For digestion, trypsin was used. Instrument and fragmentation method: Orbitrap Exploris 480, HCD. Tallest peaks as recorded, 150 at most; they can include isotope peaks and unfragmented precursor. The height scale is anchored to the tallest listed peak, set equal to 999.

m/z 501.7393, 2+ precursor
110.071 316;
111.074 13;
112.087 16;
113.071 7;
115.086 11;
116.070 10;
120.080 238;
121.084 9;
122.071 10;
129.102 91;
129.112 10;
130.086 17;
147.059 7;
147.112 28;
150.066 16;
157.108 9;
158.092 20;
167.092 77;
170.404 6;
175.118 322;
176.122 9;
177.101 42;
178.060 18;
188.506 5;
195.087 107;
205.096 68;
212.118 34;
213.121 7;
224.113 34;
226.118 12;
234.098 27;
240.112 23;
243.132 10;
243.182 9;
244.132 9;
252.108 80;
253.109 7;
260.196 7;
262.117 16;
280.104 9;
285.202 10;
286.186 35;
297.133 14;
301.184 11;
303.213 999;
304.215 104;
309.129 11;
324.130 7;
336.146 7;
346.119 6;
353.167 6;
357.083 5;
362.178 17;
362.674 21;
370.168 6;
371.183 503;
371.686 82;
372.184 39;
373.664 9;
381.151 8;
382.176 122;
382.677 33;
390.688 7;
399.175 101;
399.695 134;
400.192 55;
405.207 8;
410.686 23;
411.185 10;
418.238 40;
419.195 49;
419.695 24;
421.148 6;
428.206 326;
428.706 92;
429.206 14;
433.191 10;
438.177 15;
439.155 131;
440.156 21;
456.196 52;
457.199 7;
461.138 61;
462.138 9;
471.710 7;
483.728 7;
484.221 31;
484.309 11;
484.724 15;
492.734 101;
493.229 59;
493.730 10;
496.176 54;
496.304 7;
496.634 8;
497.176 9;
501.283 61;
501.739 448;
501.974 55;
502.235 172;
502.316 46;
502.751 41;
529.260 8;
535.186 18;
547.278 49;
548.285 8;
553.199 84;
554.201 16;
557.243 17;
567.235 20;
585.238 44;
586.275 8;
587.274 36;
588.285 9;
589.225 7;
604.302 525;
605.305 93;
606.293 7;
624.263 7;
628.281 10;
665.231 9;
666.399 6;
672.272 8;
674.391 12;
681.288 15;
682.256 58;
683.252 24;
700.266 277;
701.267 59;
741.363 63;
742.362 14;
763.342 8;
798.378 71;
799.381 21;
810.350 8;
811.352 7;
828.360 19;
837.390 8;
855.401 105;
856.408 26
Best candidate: FGGHGEDKR
ID confidence: confident, 99%
Also possible: none
Modified residues: none
Molecular formula: C42H63N15O14
Share of listed intensity explained: 80%
Bonds covered: 8 of 8
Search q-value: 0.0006
Precursor neutral mass: 1001.464 Da
Termini: one end was not made by the enzyme
Fragment annotation:
imm(H): 110.071
imm(H) M+1: 111.074
imm(R-NH3): 112.087
imm(F): 120.080
imm(F) M+1: 121.084
imm(R): 129.112
y1-H2O: 157.108
y1-NH3: 158.092
internal GH-CO: 167.092
y1: 175.118
y1 M+1: 176.122
a2: 177.101
internal GH: 195.087
b2: 205.096
internal GGH: 252.108
internal GGH M+1: 253.109
b3: 262.117
y2-H2O: 285.202
y2-NH3: 286.186
y2: 303.213
y2 M+1: 304.215
internal GGHG: 309.129
internal HGE: 324.130
y6-H2O++: 362.178
y6-NH3++: 362.674
y6++: 371.183
y6++ M+1: 371.686
y6++ M+2: 372.184
internal GHGE: 381.151
y7-H2O++: 390.688
b4: 399.175
y7++: 399.695
y7++ M+1: 400.192
y3: 418.238
y8-H2O++: 419.195
y8-H2O++ M+1: 419.695
y8++: 428.206
y8++ M+1: 428.706
y8++ M+2: 429.206
internal HGED: 439.155
internal HGED M+1: 440.156
b5: 456.196
b5 M+1: 457.199
p-H2O++: 492.734
p-NH3++: 493.229
p-NH3++ M+1: 493.730
p++: 501.739
y4: 547.278
y4 M+1: 548.285
a6: 557.243
b6: 585.238
y5-NH3: 587.274
y5: 604.302
y5 M+1: 605.305
a7: 672.272
b7-H2O: 682.256
b7: 700.266
b7 M+1: 701.267
y6: 741.363
y6 M+1: 742.362
y7: 798.378
y7 M+1: 799.381
b8-H2O: 810.350
b8-H2O M+1: 811.352
b8: 828.360
y8-H2O: 837.390
y8: 855.401
y8 M+1: 856.408